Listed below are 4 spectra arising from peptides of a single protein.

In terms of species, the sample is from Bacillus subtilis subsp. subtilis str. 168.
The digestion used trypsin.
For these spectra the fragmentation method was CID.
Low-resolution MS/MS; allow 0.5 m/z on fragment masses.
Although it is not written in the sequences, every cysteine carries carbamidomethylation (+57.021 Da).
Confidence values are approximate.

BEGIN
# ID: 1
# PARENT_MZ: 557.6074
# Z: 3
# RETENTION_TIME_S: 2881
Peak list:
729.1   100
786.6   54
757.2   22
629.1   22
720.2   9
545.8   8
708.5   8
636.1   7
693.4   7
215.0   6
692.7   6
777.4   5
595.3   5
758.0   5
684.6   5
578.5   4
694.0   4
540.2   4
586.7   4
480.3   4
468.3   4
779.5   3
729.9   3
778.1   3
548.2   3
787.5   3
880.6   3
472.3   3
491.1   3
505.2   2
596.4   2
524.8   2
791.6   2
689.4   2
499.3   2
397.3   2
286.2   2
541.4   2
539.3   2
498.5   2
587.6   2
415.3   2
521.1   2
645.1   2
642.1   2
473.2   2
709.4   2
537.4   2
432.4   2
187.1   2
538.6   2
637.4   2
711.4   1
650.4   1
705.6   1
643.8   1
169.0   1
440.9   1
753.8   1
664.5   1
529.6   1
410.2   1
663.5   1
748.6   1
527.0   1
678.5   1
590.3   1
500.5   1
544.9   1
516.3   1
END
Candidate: VDAETFKTALDDAFK, 99%
Identified fragments: y4 = 480.3, y5 +D = 595.3, y6 +L = 708.5, y7 +A = 779.5, y8 +T = 880.6, y10 2+ +FK = 578.5, y11 2+ +T = 629.1, y12 2+ +E = 693.4, y13 2+ +A = 729.1, y14 2+ +D = 786.6, b7 = 791.6, b13 2+ = 689.4, y13-H2O 2+ = 720.2, b4-H2O = 397.3, y6 M+1 = 709.4

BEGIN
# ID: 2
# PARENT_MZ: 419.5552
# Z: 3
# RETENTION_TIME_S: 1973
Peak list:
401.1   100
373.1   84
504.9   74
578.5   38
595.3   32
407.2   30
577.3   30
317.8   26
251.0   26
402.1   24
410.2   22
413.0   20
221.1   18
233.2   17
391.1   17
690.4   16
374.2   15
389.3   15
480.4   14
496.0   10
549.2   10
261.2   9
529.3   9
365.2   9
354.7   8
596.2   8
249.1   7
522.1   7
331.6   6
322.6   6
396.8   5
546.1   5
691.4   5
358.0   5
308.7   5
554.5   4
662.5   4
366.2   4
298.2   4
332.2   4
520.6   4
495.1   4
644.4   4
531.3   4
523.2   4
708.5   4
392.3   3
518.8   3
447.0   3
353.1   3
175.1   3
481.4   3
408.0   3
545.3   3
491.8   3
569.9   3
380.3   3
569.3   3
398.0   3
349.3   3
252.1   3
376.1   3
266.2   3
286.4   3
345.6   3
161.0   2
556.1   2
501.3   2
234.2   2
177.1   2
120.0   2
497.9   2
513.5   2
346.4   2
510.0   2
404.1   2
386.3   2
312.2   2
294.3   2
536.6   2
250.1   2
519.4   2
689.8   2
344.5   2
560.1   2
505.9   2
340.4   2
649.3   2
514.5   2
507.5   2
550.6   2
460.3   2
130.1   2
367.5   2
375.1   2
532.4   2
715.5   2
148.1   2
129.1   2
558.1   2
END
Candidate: TFKTALDDAFK, 99%
Identified fragments: y2 +FK = 294.3, y3 +A = 365.2, y4 +D = 480.4, y5 +D = 595.3, y6 +L = 708.5, y6 2+ = 354.7, y9 2+ +KTA = 504.9, y10 2+ +F = 578.5, b2 +TF = 249.1, b5 +KTA = 549.2, b6 +L = 662.5, b7 2+ +D = 389.3, y5-H2O = 577.3, y9-H2O 2+ = 496.0, a2 = 221.1, imm(F) = 120.0, y4 M+1 = 481.4, y5 M+1 = 596.2

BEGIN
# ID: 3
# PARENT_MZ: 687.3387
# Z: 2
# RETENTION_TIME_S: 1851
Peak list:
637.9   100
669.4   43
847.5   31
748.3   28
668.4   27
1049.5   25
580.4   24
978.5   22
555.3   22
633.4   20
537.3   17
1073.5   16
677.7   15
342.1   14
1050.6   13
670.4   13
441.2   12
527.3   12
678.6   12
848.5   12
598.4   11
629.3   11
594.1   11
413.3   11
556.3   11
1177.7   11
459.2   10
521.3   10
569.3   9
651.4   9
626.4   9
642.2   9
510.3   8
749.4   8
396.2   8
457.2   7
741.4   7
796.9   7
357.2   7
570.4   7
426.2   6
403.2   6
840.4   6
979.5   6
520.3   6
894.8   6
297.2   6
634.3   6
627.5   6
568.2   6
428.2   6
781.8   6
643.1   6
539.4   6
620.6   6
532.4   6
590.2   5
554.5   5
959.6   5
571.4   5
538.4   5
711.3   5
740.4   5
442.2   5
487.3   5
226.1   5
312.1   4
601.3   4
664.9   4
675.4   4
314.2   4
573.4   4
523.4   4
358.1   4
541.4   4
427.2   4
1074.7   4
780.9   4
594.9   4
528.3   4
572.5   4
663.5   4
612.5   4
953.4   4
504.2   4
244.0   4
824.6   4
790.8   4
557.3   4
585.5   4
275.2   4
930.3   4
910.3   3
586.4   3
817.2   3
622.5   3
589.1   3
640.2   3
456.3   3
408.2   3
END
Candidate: VPQAMVDTELDR, 99%
Identified fragments: y3 +LDR = 403.2, y4 +E = 532.4, y5 +T = 633.4, y6 +D = 748.3, y7 +V = 847.5, y8 +M = 978.5, y9 +A = 1049.5, y10 +Q = 1177.7, y11 2+ +P = 637.9, b4 = 396.2, b5 +M = 527.3, b6 +V = 626.4, b7 +D = 741.4, y10-H2O 2+ = 580.4, b5-NH3 = 510.3, a3 = 297.2, a6 = 598.4, b5 M+1 = 528.3, y5 M+1 = 634.3, y6 M+1 = 749.4, y7 M+1 = 848.5, y8 M+1 = 979.5, y9 M+1 = 1050.6

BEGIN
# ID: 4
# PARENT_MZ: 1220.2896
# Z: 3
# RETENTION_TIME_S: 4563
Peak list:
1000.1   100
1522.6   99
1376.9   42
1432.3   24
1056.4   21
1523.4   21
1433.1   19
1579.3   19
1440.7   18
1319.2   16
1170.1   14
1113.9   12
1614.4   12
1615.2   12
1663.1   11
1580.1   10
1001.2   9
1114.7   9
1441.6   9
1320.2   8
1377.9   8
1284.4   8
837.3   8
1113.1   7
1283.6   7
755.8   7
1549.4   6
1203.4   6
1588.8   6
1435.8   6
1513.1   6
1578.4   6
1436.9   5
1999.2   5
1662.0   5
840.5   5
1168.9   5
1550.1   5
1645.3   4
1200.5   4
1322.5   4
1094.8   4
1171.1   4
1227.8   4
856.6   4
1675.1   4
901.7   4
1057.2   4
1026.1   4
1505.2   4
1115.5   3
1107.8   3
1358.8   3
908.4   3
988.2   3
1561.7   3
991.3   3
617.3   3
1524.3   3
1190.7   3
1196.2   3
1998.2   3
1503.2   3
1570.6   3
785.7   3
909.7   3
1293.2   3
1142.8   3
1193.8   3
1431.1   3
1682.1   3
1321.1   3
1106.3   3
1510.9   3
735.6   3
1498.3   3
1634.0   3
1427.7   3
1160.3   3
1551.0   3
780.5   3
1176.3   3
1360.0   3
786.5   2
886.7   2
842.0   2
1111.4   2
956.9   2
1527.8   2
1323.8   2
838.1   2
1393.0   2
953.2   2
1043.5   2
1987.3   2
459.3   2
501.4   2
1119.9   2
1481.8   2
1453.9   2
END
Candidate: FGVEALYQDALDILLPVEYPKAVEEAGIEPVDR, 99%
Identified fragments: y8 = 856.6, y18 = 1998.2, y19 2+ +L = 1056.4, y24 2+ = 1319.2, y26 2+ +QD = 1440.7, b6 = 617.3, b7 +Y = 780.5, b8 +Q = 908.4, b12 = 1322.5, b13 +I = 1435.8, b15 +LL = 1662.0, b28 2+ = 1522.6, b13 M+1 = 1436.9

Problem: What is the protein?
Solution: Trigger factor (tig, P80698).

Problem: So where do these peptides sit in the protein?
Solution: VDAETFKTALDDAFK (19-33), TFKTALDDAFK (23-33), FGVEALYQDALDILLPVEYPKAVEEAGIEPVDR (58-90), VPQAMVDTELDR (304-315).

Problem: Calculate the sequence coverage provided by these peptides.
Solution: 14%, that is 60 of 424 residues.